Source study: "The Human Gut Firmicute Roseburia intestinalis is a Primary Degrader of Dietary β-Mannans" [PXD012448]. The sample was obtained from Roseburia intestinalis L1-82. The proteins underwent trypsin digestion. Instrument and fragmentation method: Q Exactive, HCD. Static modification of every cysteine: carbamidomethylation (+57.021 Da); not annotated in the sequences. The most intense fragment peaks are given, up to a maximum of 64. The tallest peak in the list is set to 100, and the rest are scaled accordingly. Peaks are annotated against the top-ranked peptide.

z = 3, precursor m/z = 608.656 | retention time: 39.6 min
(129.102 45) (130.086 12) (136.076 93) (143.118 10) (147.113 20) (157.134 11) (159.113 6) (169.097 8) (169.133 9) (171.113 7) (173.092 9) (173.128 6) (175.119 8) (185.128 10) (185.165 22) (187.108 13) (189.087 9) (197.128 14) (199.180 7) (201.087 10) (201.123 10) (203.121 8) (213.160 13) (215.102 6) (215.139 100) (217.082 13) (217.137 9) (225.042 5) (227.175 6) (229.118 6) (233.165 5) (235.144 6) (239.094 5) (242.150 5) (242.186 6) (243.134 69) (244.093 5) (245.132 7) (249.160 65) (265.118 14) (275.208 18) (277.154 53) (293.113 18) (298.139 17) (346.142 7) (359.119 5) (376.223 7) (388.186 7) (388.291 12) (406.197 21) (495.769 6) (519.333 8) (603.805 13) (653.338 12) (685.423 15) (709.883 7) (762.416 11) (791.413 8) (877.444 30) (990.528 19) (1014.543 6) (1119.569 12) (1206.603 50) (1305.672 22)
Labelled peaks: 147.113 y1 +K, 275.208 y2 +K, 388.291 y3 +L, 519.333 y4 +M, 762.416 y6 +NE, 877.444 y7 +D, 990.528 y8 +I, 495.769 y8++, 1119.569 y9 +E, 1206.603 y10 +S, 603.805 y10++, 1305.672 y11 +V, 653.338 y11++, 709.883 y12++ +L, 791.413 y13++ +Y, 243.134 b2 +LE, 406.197 b3 +Y, 129.102 y1-H2O, 130.086 y1-NH3, 388.186 b3-H2O, 215.139 a2, 159.113 VS-CO internal, 169.097 VS-H2O internal, 185.165 LV-CO internal, 187.108 VS internal, 189.087 SE-CO internal, 201.123 ID-CO internal, 213.160 LV internal, 217.082 SE internal, 217.137 ML-CO internal, 229.118 ID internal, 242.186 LK internal, 244.093 NE internal, 245.132 ML internal, 249.160 YL-CO internal, 265.118 EY-CO internal, 277.154 YL internal, 293.113 EY internal, 359.119 DNE internal, 376.223 YLV internal, 136.076 imm. Y
Ranking:
#1 LEYLVSEIDNEMLKK (0.99)
Mods: none | Calculated mass: 1822.9387 Da | Matched intensity: 82% | Stretches of unproven order: L1-E2, N10-E11